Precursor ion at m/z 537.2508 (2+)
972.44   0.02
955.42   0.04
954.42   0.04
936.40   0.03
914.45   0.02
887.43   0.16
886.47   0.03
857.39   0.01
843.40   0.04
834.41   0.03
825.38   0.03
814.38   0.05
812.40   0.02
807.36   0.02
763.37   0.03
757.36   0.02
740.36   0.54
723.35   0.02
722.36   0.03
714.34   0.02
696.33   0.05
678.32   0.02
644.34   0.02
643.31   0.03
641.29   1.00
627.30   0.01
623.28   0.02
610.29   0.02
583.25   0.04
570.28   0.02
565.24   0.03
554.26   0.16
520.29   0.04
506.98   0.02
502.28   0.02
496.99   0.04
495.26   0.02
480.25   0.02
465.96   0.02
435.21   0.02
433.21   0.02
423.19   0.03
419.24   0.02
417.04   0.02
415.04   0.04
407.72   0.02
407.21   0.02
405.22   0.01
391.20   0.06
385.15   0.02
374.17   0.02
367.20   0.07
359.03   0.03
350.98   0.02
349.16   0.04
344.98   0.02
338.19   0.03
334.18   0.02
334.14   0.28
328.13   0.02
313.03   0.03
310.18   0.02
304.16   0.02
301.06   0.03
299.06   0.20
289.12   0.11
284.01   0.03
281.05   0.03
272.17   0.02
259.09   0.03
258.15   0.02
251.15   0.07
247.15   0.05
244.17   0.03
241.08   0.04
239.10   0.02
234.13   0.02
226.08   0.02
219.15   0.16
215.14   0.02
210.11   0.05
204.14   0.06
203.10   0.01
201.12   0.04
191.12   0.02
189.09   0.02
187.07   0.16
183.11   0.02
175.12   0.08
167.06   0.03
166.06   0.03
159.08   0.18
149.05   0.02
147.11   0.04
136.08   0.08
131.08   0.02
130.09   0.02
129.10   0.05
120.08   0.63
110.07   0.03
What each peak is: 120.08 immonium F; 136.08 immonium Y; 159.08 a2; 175.12 y1; 187.07 b2; 219.15 int(FV-CO); 247.15 int(FV); 304.16 y2; 334.14 b3; 334.18 int(FVS); 374.17 y3-NH3; 391.20 y3; 405.22 a4; 433.21 b4; 435.21 y7-H2O 2+; 554.26 y4; 623.28 y5-H2O; 641.29 y5; 722.36 y6-H2O; 740.36 y6; 887.43 y7
Match: DAFVSYSER
Certainty: 99%
Modifications: none | Theoretical neutral mass: 1072.4825 Da | Matched intensity: 60% | Protein match: Toll-like receptor 2 (TLR2, O60603) | Position in protein: 642-650 | Organism: Homo sapiens | Measured neutral mass: 1072.487 Da | Order not fixed by the main ion series: D1-A2

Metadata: Organism: Homo sapiens. Fragment ions were generated by HCD.